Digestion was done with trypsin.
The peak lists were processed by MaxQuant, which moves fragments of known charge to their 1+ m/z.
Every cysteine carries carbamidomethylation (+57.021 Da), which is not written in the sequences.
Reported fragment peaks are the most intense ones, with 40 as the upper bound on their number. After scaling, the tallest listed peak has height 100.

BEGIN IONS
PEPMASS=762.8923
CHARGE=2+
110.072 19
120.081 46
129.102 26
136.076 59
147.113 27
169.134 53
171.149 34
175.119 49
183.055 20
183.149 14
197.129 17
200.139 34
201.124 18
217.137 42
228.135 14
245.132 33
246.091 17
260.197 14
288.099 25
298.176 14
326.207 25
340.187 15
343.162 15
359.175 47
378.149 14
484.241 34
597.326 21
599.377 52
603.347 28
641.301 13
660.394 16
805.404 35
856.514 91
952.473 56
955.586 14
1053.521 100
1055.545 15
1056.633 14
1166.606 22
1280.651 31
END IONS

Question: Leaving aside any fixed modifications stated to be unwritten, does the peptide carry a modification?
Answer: No, none.

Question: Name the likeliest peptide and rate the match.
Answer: LMNITFSDESVLR
How sure: 99%

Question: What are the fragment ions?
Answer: 120.081 imm. F; 175.119 y1; 217.137 a2; 245.132 b2; 359.175 b3; 603.347 y5; 805.404 y7; 952.473 y8; 1053.521 y9; 1166.606 y10; 1280.651 y11

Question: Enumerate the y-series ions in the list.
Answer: y1, y5, y7, y8, y9, y10 and y11.

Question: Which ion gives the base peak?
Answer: At m/z 1053.521 the ion is y9, which denotes the last 9 residues (TFSDESVLR), charge 1+.